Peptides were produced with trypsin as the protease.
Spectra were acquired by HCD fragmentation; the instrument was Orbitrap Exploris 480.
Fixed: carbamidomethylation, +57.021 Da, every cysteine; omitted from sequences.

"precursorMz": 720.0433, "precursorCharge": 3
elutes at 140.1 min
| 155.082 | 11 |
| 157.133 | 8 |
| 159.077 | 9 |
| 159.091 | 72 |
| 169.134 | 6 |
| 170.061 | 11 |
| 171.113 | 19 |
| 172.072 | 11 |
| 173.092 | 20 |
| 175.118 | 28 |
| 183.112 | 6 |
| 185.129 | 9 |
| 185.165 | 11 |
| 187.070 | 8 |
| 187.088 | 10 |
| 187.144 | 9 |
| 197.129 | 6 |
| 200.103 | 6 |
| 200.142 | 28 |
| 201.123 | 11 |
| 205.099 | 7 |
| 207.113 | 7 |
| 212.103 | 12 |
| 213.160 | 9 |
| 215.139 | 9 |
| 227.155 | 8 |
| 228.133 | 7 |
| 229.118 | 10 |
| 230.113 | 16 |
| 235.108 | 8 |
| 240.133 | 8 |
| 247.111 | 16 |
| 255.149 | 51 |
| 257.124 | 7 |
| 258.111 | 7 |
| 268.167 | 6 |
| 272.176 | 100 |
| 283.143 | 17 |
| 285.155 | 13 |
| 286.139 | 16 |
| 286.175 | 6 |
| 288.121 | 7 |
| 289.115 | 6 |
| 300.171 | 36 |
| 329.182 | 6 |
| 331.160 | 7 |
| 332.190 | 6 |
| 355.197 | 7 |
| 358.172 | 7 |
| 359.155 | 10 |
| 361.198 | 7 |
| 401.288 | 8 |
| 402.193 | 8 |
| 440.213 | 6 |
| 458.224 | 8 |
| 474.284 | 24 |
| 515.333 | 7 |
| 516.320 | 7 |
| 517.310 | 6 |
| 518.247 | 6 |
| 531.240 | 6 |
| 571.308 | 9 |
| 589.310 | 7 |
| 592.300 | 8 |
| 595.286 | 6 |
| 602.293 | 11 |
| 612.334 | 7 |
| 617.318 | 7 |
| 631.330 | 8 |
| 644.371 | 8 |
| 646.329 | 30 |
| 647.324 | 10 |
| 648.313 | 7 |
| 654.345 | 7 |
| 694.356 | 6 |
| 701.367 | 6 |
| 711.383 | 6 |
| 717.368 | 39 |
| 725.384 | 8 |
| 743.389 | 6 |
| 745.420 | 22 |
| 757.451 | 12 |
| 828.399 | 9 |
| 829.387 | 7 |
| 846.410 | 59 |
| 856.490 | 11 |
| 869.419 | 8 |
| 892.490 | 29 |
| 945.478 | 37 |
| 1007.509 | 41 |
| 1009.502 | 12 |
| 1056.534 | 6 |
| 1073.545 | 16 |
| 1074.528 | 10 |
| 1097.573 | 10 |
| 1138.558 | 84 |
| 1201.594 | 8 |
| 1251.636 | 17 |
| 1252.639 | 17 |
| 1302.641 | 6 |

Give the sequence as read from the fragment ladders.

Precursor m/z 720.0433, charge 3+, neutral mass 2157.108 Da.

y series read C-terminus first; origin at water plus a proton (19.018):
y1 175.118: +156.100 = R
y2 361.198: +186.080 = W
y3 474.284: +113.086 = L/I
y4 589.310: +115.026 = D
y5 646.329: +57.019 = G
y6 717.368: +71.039 = A
y7 846.410: +129.042 = E
y8 945.478: +99.068 = V
y9 1073.545: +128.067 = Q
y10 1201.594: +128.049 = Q
y11 1302.641: +101.047 = T
Subtract the last y ion from the whole peptide (MH+): 855.47 = a stretch that the mass alone does not identify

From a start of one proton (1.007), the b ions read from the N-terminal end:
b2 173.092: +172.085 = a gap that fits A + T (order open)
b3 230.113: +57.021 = G
b4 359.155: +129.042 = E
b5 458.224: +99.069 = V
b6 571.308: +113.084 = L/I
b8 743.389: +172.081 = a gap that fits A + T (order open)

From b 743.389, y 1302.641 and the neutral mass: 113.09 = L/I

Putting the steps together: (172.085 Da)GEVL(172.081 Da)LTQQVEAGDLWR. This is not a full sequence. Read L as L or I.

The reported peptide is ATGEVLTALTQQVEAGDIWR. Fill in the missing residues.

AT weighs 172.085, for the gap of 172.085.
TA weighs 172.085, for the gap of 172.081.
The whole peptide comes to 2157.107 Da, against 2157.108 measured.

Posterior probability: 99%
Identified fragments:
| m/z | ion |
|---|---|
| 175.118 | y1 |
| 361.198 | y2 |
| 474.284 | y3 |
| 589.310 | y4 |
| 646.329 | y5 |
| 717.368 | y6 |
| 846.410 | y7 |
| 945.478 | y8 |
| 1073.545 | y9 |
| 1201.594 | y10 |
| 1302.641 | y11 |
| 173.092 | b2 |
| 230.113 | b3 |
| 359.155 | b4 |
| 458.224 | b5 |
| 571.308 | b6 |
| 743.389 | b8 |
| 828.399 | y7-H2O |
| 829.387 | y7-NH3 |
| 592.300 | y10-H2O++ |
| 155.082 | b2-H2O |
| 212.103 | b3-H2O |
| 440.213 | b5-H2O |
| 654.345 | b7-H2O |
| 725.384 | b8-H2O |
| 331.160 | a4 |
| 268.167 | LTA-H2O internal |
| 286.139 | GEV internal |
| 286.175 | LTA internal |
| 288.121 | TGE internal |
| 358.172 | TQQ internal |
| 159.091 | immonium W |